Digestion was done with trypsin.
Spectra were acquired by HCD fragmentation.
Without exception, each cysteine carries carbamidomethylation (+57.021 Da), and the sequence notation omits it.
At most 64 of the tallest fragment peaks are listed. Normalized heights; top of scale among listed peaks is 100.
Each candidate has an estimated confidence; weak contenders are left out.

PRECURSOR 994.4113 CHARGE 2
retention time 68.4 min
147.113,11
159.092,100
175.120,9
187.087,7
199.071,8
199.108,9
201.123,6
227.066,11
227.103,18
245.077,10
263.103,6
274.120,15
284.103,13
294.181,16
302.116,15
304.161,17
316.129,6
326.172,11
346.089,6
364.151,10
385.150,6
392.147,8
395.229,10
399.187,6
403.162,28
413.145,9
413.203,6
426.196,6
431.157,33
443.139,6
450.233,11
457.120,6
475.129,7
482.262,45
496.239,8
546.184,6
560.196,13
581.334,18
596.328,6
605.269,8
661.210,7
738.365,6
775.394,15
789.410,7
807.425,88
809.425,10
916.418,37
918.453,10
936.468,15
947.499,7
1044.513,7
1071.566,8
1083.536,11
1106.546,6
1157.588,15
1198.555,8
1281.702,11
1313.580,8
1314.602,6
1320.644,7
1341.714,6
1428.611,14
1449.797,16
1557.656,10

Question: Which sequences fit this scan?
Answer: [+42.0106]-SDWEDDDFEPEVSTFK [0.99]

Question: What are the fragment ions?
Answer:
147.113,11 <y1>
159.092,100 <immonium W>
175.120,9 <?>
187.087,7 <?>
199.071,8 <?>
199.108,9 <internal-EP-28>
201.123,6 <?>
227.066,11 <b2-18>
227.103,18 <internal-EP>
245.077,10 <b2>
263.103,6 <internal-DF>
274.120,15 <internal-DW-28>
284.103,13 <?>
294.181,16 <y2>
302.116,15 <internal-DW>
304.161,17 <?>
316.129,6 <internal-WE>
326.172,11 <internal-PEV>
346.089,6 <internal-DDD>
364.151,10 <?>
385.150,6 <?>
392.147,8 <internal-DFE>
395.229,10 <y3>
399.187,6 <?>
403.162,28 <a3>
413.145,9 <b3-18>
413.203,6 <internal-PEVS>
426.196,6 <?>
431.157,33 <b3>
443.139,6 <?>
450.233,11 <?>
457.120,6 <?>
475.129,7 <internal-EDDD>
482.262,45 <y4>
496.239,8 <?>
546.184,6 <internal-DWED>
560.196,13 <b4>
581.334,18 <y5>
596.328,6 <?>
605.269,8 <?>
661.210,7 <?>
738.365,6 <?>
775.394,15 <?>
789.410,7 <y7-18>
807.425,88 <y7>
809.425,10 <?>
916.418,37 <?>
918.453,10 <y8-18>
936.468,15 <y8>
947.499,7 <?>
1044.513,7 <?>
1071.566,8 <?>
1083.536,11 <y9>
1106.546,6 <?>
1157.588,15 <?>
1198.555,8 <y10>
1281.702,11 <?>
1313.580,8 <y11>
1314.602,6 <?>
1320.644,7 <?>
1341.714,6 <?>
1428.611,14 <y12>
1449.797,16 <?>
1557.656,10 <y13>
Likely interfering peptide: GIAELAIYPAVDPLDSTSR (2+), giving y1 175.120, y4 450.233, y7 775.394, y11 1157.588, y12 1320.644